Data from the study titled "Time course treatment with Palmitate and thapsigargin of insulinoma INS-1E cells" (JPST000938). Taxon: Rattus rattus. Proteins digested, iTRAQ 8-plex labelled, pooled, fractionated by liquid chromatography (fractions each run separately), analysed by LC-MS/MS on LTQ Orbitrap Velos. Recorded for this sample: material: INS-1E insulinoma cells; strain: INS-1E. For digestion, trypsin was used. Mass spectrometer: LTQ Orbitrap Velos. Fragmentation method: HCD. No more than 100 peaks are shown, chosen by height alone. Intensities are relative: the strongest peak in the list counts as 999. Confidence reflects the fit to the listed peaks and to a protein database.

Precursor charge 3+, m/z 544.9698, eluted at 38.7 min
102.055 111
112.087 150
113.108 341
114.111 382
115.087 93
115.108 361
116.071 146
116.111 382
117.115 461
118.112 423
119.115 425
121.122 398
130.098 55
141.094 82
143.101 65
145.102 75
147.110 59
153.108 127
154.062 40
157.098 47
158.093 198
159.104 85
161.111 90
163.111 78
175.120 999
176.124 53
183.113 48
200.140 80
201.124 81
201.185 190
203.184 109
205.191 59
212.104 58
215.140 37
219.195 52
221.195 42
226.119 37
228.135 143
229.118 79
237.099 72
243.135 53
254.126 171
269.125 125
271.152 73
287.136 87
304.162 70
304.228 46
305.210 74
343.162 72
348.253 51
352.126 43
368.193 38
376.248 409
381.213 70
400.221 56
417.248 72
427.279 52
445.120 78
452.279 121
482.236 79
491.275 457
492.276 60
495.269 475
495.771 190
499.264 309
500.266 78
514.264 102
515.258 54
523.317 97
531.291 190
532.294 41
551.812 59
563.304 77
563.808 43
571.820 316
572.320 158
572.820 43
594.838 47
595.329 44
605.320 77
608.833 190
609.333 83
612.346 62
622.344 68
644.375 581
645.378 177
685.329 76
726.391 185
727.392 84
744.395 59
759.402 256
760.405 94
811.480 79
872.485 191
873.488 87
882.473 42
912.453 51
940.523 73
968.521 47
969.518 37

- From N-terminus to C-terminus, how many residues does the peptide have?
  11 residues.

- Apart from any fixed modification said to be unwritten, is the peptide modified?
  Yes. Reportable: an iTRAQ 8-plex tag on the N-terminus.

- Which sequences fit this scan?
  (+304.21)-ADNRLDINLER 99%

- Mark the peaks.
  175.120 y1; 304.162 y2; 417.248 y3; 531.291 y4; 644.375 y5; 759.402 y6; 872.485 y7; 571.820 y9(2+); 376.248 b1; 491.275 b2; 605.320 b3; 381.213 b4(2+); 495.269 b6(2+); 551.812 b7(2+); 608.833 b8(2+); 158.093 y1-NH3; 287.136 y2-NH3; 400.221 y3-NH3; 514.264 y4-NH3; 563.304 y9-NH3(2+); 744.395 b4-NH3; 348.253 a1; 200.140 internal-IN-CO; 201.124 internal-LD-CO; 215.140 internal-LE-CO; 228.135 internal-IN; 229.118 internal-LD; 243.135 internal-LE; 271.152 internal-NR; 343.162 internal-DIN; 499.264 internal-DNRL; 102.055 Imm-E; 112.087 Imm-R-NH3; 305.210 whole tag; 113.108 tag reporter; 114.111 tag reporter; 115.108 tag reporter; 116.111 tag reporter; 117.115 tag reporter; 118.112 tag reporter; 119.115 tag reporter; 121.122 tag reporter; 176.124 y1 13C; 492.276 b2 13C; 495.771 b6(2+) 13C; 500.266 internal-DNRL 13C; 532.294 y4 13C; 563.808 y9-NH3(2+) 13C; 572.320 y9(2+) 13C; 572.820 y9(2+) 13C2; 609.333 b8(2+) 13C; 645.378 y5 13C; 760.405 y6 13C; 873.488 y7 13C